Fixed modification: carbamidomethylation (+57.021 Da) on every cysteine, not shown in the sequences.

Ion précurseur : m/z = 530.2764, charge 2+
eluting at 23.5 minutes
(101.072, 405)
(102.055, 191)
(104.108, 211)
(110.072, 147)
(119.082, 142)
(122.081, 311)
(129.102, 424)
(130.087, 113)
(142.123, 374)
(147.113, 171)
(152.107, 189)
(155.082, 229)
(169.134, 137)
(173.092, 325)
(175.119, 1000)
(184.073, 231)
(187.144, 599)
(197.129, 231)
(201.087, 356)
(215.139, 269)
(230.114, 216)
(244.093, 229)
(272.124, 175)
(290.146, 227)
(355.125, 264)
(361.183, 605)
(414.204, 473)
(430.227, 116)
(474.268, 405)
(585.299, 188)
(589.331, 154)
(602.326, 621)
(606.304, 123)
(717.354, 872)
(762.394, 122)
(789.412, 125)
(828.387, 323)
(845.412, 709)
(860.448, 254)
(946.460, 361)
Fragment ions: 175.119 y1 +R | 290.146 y2 +D | 361.183 y3 +A | 474.268 y4 +L | 602.326 y5 +Q | 717.354 y6 +D | 845.412 y7 +Q | 946.460 y8 +T | 215.139 b2 +LT | 585.299 y5-NH3 | 828.387 y7-NH3 | 414.204 y7-H2O++ | 197.129 b2-H2O | 187.144 a2 | 230.114 internal-TQ | 244.093 internal-QD | 101.072 immonium Q
Possible sequences:
  LTQDQLADR (confidence 0.99)
Elemental formula: C43H74N14O17 | Calculated monoisotopic mass: 1058.5356 Da | Precursor neutral mass: 1058.538 Da | Stretches of unproven order: none

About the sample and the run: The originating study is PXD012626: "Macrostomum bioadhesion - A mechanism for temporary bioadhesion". This sample is of Macrostomum lignano origin. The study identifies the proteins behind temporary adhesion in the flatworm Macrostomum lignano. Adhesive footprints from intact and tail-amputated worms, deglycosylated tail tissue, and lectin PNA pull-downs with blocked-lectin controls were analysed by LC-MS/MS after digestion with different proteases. The sample: strain: DV1. The proteins had been digested by trypsin. Mass spectrometer: Q Exactive. Fragmentation method: HCD.